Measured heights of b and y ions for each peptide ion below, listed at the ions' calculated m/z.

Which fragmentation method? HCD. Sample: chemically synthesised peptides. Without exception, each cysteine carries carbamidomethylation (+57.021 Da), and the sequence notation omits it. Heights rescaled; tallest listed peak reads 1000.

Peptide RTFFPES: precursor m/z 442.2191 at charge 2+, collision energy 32
106.050 / 150 y1
235.092 / 10 y2
258.156 / 10 b2
332.145 / 80 y3
405.224 / 270 b3
552.293 / 1000 b4
778.388 / 120 b6

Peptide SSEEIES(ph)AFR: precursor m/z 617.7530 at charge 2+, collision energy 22
175.071 / 290 b2
175.119 / 320 y1
304.114 / 180 b3
322.187 / 190 y2
393.224 / 90 y3
433.157 / 820 b4
530.721 / 440 y8++
546.241 / 420 b5
560.223 / 480 y4
574.237 / 120 y9++
675.283 / 120 b6
689.265 / 1000 y5
802.349 / 880 y6
931.392 / 540 y7
1060.435 / 340 y8

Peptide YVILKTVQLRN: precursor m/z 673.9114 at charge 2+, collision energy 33
133.061 / 110 y1
263.139 / 1000 b2
289.162 / 50 y2
376.223 / 520 b3
402.246 / 70 y3
429.761 / 230 y7++
486.303 / 170 y8++
489.307 / 60 b4
530.305 / 120 y4
542.846 / 350 y9++
592.380 / 120 y10++
607.885 / 60 b10++
617.402 / 40 b5
629.373 / 210 y5
718.450 / 40 b6
730.421 / 850 y6
858.516 / 710 y7
971.600 / 510 y8
1084.684 / 330 y9

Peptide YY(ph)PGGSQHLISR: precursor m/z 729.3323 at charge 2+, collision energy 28
175.119 / 10 y1
262.151 / 30 y2
375.235 / 30 y3
407.100 / 220 b2
449.249 / 10 y8++
477.759 / 20 y9++
488.319 / 20 y4
526.286 / 1000 y10++
625.378 / 30 y5
647.801 / 80 y11++
753.437 / 20 y6
840.469 / 10 y7
897.490 / 20 y8
954.512 / 40 y9
1051.564 / 420 y10
1083.430 / 10 b9
1196.514 / 20 b10

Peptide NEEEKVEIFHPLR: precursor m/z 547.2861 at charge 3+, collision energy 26
175.119 / 60 y1
244.093 / 390 b2
261.661 / 230 y4++
288.203 / 20 y2
335.195 / 130 y5++
373.135 / 110 b3
385.256 / 910 y3
391.737 / 130 y6++
429.696 / 20 b7++
456.259 / 120 y7++
502.178 / 70 b4
505.793 / 310 y8++
522.315 / 410 y4
569.840 / 310 y9++
628.301 / 240 b10++
634.362 / 420 y10++
669.383 / 220 y5
698.883 / 1000 y11++
763.404 / 180 y12++
782.467 / 80 y6
858.384 / 190 b7
911.510 / 120 y7
971.468 / 150 b8
1010.578 / 80 y8
1118.536 / 170 b9

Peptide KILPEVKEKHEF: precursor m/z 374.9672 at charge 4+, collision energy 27
166.086 / 540 y1
242.186 / 220 b2
295.129 / 40 y2
306.168 / 300 y7+++
355.270 / 290 b3
381.533 / 280 y9+++
409.214 / 340 y6++
419.228 / 40 y10+++
432.188 / 100 y3
452.323 / 90 b4
458.748 / 400 y7++
523.269 / 160 y8++
560.283 / 80 y4
571.796 / 1000 y9++
581.366 / 80 b5
628.338 / 40 y10++
689.325 / 190 y5
817.420 / 140 y6
916.489 / 120 y7

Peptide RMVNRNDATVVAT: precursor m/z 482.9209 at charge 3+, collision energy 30
120.066 / 330 y1
191.103 / 140 y2
443.719 / 180 b7++
479.238 / 40 b8++
529.762 / 330 b9++
530.773 / 40 y10++
579.296 / 1000 b10++
580.307 / 130 y11++
628.830 / 980 b11++
664.349 / 390 b12++

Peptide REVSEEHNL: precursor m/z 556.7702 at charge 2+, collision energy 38
246.145 / 40 y2
286.151 / 10 b2
383.204 / 40 y3
385.219 / 30 b3
434.201 / 310 b7++
472.251 / 40 b4
491.223 / 150 b8++
601.294 / 260 b5
730.337 / 1000 b6
867.396 / 90 b7